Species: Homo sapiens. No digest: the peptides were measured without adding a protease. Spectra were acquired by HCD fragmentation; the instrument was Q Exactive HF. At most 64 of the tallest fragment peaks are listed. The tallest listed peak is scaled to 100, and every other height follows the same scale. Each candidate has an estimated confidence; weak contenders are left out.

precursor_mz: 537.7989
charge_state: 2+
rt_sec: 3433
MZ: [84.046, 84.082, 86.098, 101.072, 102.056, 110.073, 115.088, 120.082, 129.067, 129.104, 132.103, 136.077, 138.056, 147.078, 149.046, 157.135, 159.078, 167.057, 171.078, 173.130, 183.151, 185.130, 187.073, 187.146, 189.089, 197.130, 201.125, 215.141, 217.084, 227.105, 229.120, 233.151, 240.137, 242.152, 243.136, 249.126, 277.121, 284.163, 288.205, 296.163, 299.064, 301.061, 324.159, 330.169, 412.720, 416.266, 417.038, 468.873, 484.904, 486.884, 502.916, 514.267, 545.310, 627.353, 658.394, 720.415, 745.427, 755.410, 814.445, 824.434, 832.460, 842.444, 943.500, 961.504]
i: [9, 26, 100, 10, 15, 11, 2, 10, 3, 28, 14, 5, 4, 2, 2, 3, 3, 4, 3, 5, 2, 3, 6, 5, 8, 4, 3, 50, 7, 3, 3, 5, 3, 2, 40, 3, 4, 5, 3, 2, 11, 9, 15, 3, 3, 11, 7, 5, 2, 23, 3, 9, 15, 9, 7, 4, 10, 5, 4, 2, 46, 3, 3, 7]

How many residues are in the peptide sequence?
9 residues long.

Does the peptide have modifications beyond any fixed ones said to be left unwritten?
No, nothing to report.

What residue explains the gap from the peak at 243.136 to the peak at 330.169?
For a gap of 87.033, the match is serine (S), with residue mass 87.032.

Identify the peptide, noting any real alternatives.
LESSIEQRL, 0.99

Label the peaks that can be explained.
84.046 E-H2O immonium, 86.098 L/I immonium, 101.072 Q immonium, 102.056 E immonium, 132.103 y1, 173.130 SI-CO internal, 189.089 ES-CO internal, 201.125 SI internal, 215.141 a2, 217.084 ES internal, 243.136 b2, 288.205 y2, 330.169 b3, 416.266 y3, 545.310 y4, 658.394 y5, 745.427 y6, 814.445 y7-H2O, 832.460 y7, 943.500 b8, 961.504 y8